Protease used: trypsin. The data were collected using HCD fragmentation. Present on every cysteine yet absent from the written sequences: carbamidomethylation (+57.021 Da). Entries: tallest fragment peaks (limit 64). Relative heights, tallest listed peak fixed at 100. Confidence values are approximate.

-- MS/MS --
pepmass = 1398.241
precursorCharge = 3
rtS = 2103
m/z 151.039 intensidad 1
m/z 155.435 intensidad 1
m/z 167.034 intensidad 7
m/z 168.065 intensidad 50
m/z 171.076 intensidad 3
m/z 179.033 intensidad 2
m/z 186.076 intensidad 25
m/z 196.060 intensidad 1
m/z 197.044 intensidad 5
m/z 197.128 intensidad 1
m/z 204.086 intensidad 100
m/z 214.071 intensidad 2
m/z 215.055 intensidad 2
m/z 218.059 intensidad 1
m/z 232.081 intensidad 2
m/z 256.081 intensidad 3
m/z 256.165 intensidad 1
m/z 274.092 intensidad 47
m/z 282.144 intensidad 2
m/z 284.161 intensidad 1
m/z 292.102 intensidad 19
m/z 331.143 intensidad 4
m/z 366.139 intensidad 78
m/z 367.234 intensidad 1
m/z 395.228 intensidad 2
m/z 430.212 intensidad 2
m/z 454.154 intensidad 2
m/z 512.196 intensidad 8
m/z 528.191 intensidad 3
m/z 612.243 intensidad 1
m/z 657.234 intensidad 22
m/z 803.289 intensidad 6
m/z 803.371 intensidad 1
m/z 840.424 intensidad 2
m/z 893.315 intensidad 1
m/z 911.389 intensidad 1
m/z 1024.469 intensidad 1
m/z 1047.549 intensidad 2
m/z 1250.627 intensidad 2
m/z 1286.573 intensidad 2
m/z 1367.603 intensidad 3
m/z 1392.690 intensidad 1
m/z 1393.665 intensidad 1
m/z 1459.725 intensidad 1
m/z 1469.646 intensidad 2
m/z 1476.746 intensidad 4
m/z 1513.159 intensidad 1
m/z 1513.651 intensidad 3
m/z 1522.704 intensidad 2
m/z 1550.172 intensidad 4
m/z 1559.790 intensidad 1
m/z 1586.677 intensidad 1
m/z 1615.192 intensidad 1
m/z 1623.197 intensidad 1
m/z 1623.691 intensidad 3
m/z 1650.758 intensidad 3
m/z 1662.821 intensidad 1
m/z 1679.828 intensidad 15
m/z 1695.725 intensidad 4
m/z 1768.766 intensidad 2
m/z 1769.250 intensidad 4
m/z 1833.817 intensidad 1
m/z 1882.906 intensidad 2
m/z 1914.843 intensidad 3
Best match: CGLVPVLAENYN[Glycan:HexNAc5Hex6Fuc1NeuAc2]K [strong]
Molecular formula: C169H274N24O95S; Theoretical neutral mass: 4191.7068 Da; Explained intensity: 79%; Neutral mass: 4191.701 Da
Peak labels: 204.09 HexNAc oxonium; 366.14 HexHexNAc oxonium; 168.07 HexNAc-2H2O oxonium; 274.09 NeuAc-H2O oxonium; 186.08 HexNAc-H2O oxonium; 657.23 HexHexNAcNeuAc oxonium; 292.10 NeuAc oxonium; 1679.83 Y1; 512.20 HexHexNAcFuc oxonium; 331.14 b3; 1476.75 Y0; 528.19 Hex2HexNAc oxonium; 840.42 Y1++; 1047.55 y9; 1882.91 Y2; 430.21 b4; 197.13 int(VP); 218.06 b2; 367.23 int(GLVP)